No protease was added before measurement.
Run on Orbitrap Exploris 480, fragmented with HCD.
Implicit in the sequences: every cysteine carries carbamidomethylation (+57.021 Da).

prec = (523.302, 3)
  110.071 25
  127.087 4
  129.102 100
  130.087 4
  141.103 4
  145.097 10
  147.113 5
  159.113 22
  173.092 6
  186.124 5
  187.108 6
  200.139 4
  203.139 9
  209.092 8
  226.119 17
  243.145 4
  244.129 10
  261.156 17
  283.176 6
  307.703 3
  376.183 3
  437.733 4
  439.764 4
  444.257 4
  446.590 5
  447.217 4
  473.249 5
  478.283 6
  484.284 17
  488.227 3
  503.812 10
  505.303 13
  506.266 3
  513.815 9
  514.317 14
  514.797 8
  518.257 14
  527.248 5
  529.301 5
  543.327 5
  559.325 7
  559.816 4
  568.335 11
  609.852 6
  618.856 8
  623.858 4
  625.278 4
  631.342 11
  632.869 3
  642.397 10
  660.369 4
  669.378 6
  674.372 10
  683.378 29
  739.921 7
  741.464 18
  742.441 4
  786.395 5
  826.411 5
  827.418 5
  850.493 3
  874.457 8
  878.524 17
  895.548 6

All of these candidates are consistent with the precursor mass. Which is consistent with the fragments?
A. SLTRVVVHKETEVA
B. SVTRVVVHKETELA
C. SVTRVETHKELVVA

Choice B (SVTRVVVHKETELA).

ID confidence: 99%
Fragment matches:
110.07 → imm H
159.11 → a2+
187.11 → b2+
203.14 → y2+
439.76 → b8++
444.26 → b4+
503.81 → b9++
543.33 → b5+
559.33 → b10-H2O++
559.82 → b10-NH3++
568.34 → b10++
609.85 → b11-H2O++
618.86 → b11++
642.40 → b6+
674.37 → b12-H2O++
683.38 → b12++
739.92 → b13++
741.46 → b7+
878.52 → b8+